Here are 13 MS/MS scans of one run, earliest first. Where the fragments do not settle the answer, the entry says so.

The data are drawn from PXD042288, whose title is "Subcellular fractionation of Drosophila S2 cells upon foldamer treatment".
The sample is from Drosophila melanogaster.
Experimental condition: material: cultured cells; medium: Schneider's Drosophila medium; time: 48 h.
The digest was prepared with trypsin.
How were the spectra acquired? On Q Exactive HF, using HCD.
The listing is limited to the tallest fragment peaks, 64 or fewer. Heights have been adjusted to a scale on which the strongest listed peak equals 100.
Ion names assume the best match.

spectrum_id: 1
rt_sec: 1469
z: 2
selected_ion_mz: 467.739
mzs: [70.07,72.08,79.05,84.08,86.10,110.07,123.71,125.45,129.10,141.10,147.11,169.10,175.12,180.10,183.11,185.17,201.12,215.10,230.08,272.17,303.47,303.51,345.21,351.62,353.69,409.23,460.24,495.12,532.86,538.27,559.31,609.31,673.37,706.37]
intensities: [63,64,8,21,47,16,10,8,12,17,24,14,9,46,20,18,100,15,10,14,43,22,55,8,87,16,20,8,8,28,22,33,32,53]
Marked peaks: 175.12 -> y1, 272.17 -> y2, 409.23 -> y3, 538.27 -> y4, 609.31 -> y5, 706.37 -> y6, 353.69 -> y6++, 201.12 -> a2, 141.10 -> PA-CO internal, 169.10 -> PA internal, 70.07 -> Imm-P, 86.10 -> Imm-L/I, 110.07 -> Imm-H
Sequence: DLPAEHPR [0.95]
Elemental formula: C40H63N13O13
Observed mass: 933.463 Da

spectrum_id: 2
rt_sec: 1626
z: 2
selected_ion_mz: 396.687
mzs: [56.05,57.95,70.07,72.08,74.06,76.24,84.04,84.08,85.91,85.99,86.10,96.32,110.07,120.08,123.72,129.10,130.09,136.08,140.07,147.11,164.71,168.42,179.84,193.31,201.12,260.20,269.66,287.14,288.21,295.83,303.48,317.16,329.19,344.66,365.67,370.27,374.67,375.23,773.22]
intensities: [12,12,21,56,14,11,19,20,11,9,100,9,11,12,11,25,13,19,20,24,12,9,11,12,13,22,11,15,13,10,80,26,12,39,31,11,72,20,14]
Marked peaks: none
Sequence: no peptide assigned
Observed mass: 791.359 Da

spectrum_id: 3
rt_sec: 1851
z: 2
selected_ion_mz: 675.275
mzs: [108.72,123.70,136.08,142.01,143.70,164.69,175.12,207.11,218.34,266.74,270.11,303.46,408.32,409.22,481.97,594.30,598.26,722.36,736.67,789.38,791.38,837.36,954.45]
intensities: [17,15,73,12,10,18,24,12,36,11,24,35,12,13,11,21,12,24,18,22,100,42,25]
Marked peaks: none
Sequence: none found
Observed mass: 1348.535 Da

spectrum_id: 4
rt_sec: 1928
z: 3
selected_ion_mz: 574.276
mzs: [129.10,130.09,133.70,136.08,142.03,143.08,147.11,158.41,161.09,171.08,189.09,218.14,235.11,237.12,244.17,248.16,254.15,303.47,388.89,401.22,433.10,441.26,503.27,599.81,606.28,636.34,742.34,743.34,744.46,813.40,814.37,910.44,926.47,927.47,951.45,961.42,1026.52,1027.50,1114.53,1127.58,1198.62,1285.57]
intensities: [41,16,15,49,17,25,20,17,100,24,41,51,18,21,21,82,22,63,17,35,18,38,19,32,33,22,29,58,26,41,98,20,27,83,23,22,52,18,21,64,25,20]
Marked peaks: none
Sequence: not identified
Observed mass: 1719.806 Da

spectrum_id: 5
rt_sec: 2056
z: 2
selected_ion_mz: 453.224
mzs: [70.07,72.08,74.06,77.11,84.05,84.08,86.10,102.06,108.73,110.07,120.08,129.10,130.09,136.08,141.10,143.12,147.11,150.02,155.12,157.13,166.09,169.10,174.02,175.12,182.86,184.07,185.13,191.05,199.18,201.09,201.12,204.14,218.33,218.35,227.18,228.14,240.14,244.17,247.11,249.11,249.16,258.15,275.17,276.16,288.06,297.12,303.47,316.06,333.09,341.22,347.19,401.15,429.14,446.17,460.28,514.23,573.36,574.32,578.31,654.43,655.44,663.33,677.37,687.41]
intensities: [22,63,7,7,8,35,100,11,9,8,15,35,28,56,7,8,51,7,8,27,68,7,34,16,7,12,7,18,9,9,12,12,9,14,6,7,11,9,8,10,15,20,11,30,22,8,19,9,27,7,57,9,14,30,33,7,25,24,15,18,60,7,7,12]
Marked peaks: none
Sequence: unidentified
Observed mass: 904.433 Da

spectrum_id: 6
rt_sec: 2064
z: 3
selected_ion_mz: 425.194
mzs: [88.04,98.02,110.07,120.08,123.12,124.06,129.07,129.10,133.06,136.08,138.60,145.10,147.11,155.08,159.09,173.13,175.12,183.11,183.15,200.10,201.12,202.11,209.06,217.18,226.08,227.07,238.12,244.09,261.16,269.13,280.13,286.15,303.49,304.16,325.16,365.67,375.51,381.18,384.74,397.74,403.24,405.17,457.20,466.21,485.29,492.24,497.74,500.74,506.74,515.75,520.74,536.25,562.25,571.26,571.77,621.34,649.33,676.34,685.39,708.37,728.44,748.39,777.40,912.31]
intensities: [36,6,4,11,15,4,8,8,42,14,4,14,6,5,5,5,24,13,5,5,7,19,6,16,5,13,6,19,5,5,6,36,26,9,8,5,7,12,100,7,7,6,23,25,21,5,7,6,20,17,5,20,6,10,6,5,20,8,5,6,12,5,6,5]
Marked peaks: none
Sequence: unknown
Observed mass: 1272.560 Da

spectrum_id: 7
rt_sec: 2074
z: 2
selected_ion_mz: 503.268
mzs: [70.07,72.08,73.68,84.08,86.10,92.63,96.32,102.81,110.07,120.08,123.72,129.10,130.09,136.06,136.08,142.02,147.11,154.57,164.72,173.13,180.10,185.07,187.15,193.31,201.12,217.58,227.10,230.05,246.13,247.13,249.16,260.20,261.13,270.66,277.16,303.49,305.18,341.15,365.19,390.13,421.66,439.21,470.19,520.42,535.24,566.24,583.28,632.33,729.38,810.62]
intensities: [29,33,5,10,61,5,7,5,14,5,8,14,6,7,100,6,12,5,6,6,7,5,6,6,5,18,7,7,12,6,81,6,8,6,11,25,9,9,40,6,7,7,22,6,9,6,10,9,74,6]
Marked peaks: 147.11 -> y1, 260.20 -> y2, 632.33 -> y5, 729.38 -> y6, 365.19 -> y6++, 277.16 -> b2, 129.10 -> y1-H2O, 130.09 -> y1-NH3, 249.16 -> a2, 227.10 -> PE internal, 341.15 -> PEN internal, 470.19 -> PENE internal, 583.28 -> PENEL internal, 70.07 -> Imm-P, 84.08 -> Imm-K-NH3, 86.10 -> Imm-L/I, 136.08 -> Imm-Y
Sequence: YLPENELK [0.55]
Observed mass: 1004.521 Da

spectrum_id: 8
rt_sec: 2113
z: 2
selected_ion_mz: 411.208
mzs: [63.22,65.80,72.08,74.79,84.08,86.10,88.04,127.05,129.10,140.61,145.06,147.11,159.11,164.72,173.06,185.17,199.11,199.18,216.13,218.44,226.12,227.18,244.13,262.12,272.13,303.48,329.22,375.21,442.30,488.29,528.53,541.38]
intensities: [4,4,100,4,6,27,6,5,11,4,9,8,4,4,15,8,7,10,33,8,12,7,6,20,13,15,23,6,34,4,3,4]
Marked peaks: none
Sequence: not identified
Observed mass: 820.401 Da

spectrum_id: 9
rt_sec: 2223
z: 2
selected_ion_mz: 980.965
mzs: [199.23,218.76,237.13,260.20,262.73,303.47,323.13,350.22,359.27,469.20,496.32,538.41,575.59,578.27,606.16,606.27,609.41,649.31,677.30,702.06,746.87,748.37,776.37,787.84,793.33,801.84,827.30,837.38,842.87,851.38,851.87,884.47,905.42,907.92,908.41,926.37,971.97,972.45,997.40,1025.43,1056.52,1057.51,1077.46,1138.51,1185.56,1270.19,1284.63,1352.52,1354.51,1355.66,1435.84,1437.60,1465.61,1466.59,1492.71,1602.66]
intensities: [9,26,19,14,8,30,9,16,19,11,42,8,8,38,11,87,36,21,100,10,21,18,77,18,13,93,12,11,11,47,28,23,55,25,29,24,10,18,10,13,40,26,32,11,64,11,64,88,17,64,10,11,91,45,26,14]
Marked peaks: none
Sequence: unidentified
Observed mass: 1959.915 Da

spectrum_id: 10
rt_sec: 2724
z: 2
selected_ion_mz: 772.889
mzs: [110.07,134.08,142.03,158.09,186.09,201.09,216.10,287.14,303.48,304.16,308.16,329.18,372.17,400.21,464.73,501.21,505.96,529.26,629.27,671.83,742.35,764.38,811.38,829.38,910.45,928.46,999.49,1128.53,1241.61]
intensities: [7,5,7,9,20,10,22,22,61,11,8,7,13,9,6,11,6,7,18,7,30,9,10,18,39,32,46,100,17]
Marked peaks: 304.16 -> y2, 186.09 -> b2, 287.14 -> b3, 1128.53 -> b10, 1241.61 -> b11, 671.83 -> y11-NH3++, 158.09 -> a2, 764.38 -> prec-NH3++
Sequence: GQTEREGEIQIER [0.55]
Observed mass: 1543.763 Da

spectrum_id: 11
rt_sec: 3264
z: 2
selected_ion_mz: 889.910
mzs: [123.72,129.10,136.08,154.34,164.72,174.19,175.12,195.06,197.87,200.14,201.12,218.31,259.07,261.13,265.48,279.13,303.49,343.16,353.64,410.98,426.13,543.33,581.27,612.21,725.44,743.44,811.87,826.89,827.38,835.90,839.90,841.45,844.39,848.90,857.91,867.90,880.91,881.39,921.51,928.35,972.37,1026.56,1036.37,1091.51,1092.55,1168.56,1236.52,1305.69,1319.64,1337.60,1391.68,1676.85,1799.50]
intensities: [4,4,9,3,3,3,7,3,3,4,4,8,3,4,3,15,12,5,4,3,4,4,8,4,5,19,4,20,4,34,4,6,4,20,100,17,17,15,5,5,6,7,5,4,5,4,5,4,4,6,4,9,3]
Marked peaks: none
Sequence: no peptide assigned
Observed mass: 1777.805 Da

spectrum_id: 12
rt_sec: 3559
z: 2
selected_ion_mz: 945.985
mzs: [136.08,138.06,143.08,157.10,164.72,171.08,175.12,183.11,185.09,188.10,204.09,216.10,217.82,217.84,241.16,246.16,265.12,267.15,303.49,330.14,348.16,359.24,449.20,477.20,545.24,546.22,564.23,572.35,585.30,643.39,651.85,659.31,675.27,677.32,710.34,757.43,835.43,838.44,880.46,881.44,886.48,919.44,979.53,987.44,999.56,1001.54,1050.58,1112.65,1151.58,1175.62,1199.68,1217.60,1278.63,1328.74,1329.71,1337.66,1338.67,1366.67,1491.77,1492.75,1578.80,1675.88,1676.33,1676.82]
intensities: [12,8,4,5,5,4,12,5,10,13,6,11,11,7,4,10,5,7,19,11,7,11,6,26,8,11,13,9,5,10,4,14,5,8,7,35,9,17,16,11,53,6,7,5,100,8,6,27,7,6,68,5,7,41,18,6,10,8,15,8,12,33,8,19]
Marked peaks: none
Sequence: not identified
Observed mass: 1889.955 Da

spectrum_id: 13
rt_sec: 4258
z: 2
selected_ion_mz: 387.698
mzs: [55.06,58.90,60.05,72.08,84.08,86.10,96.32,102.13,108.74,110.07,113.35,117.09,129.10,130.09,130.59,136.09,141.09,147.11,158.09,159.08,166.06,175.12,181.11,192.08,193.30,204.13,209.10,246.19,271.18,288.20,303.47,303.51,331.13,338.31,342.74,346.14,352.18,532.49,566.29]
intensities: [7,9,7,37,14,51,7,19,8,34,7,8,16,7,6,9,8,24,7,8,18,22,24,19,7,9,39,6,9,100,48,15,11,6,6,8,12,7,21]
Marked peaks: none
Sequence: none found
Observed mass: 773.381 Da